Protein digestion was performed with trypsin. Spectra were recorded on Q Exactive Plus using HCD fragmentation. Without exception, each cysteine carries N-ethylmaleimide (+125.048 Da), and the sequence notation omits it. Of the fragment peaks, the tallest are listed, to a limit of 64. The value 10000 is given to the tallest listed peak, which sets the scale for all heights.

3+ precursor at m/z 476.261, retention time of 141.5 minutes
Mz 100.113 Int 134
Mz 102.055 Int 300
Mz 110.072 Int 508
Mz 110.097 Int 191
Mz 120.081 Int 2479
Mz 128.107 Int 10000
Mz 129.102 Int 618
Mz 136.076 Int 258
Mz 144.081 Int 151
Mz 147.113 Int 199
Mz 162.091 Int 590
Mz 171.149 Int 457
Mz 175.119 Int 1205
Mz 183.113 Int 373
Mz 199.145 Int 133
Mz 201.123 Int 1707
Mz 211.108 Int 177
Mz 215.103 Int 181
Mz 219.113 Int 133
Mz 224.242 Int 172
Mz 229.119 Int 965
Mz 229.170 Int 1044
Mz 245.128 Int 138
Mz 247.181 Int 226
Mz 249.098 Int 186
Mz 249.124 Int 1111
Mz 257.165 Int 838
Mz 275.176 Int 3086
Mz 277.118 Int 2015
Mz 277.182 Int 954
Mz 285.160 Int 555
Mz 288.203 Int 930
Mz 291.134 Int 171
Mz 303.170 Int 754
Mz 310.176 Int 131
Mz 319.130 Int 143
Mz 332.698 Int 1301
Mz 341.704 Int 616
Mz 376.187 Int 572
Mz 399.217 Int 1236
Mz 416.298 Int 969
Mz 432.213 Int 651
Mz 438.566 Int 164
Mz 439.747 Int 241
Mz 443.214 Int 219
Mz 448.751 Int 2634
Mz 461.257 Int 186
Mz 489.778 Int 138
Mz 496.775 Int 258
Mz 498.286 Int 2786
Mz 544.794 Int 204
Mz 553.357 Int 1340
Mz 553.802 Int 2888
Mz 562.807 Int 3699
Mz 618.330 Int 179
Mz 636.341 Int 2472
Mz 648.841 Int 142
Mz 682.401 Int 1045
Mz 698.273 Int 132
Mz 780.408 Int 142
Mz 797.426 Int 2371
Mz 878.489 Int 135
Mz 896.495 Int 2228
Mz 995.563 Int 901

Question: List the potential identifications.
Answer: {"(ac)-LFEVVDEHKLR": "fairly confident, 85%"}

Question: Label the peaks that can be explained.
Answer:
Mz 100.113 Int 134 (n/a)
Mz 102.055 Int 300 (E immonium)
Mz 110.072 Int 508 (H immonium)
Mz 110.097 Int 191 (n/a)
Mz 120.081 Int 2479 (F immonium)
Mz 128.107 Int 10000 (a(1))
Mz 129.102 Int 618 (n/a)
Mz 136.076 Int 258 (n/a)
Mz 144.081 Int 151 (n/a)
Mz 147.113 Int 199 (n/a)
Mz 162.091 Int 590 (n/a)
Mz 171.149 Int 457 (int(VV-CO))
Mz 175.119 Int 1205 (y(1))
Mz 183.113 Int 373 (n/a)
Mz 199.145 Int 133 (int(VV))
Mz 201.123 Int 1707 (int(EV-CO))
Mz 211.108 Int 177 (int(EV-H2O))
Mz 215.103 Int 181 (int(VD))
Mz 219.113 Int 133 (n/a)
Mz 224.242 Int 172 (n/a)
Mz 229.119 Int 965 (int(EV))
Mz 229.170 Int 1044 (n/a)
Mz 245.128 Int 138 (n/a)
Mz 247.181 Int 226 (n/a)
Mz 249.098 Int 186 (n/a)
Mz 249.124 Int 1111 (int(FE-CO))
Mz 257.165 Int 838 (n/a)
Mz 275.176 Int 3086 (a(2))
Mz 277.118 Int 2015 (int(FE))
Mz 277.182 Int 954 (y(4) 2+)
Mz 285.160 Int 555 (b(2)-H2O)
Mz 288.203 Int 930 (y(2))
Mz 291.134 Int 171 (n/a)
Mz 303.170 Int 754 (b(2))
Mz 310.176 Int 131 (n/a)
Mz 319.130 Int 143 (n/a)
Mz 332.698 Int 1301 (y(5)-H2O 2+)
Mz 341.704 Int 616 (y(5) 2+)
Mz 376.187 Int 572 (int(FEV))
Mz 399.217 Int 1236 (y(6) 2+)
Mz 416.298 Int 969 (y(3))
Mz 432.213 Int 651 (b(3))
Mz 438.566 Int 164 (n/a)
Mz 439.747 Int 241 (y(7)-H2O 2+)
Mz 443.214 Int 219 (int(EVVD))
Mz 448.751 Int 2634 (y(7) 2+)
Mz 461.257 Int 186 (n/a)
Mz 489.778 Int 138 (n/a)
Mz 496.775 Int 258 (n/a)
Mz 498.286 Int 2786 (y(8) 2+)
Mz 544.794 Int 204 (n/a)
Mz 553.357 Int 1340 (y(4))
Mz 553.802 Int 2888 (y(9)-H2O 2+)
Mz 562.807 Int 3699 (y(9) 2+)
Mz 618.330 Int 179 (n/a)
Mz 636.341 Int 2472 (y(10) 2+)
Mz 648.841 Int 142 (n/a)
Mz 682.401 Int 1045 (y(5))
Mz 698.273 Int 132 (n/a)
Mz 780.408 Int 142 (y(6)-NH3)
Mz 797.426 Int 2371 (y(6))
Mz 878.489 Int 135 (y(7)-H2O)
Mz 896.495 Int 2228 (y(7))
Mz 995.563 Int 901 (y(8))

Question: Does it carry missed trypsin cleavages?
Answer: 1 left uncut: after K9.

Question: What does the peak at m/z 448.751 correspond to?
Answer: m/z 448.751 is identified as y(7) 2+, representing the last 7 residues (VDEHKLR), charge 2+.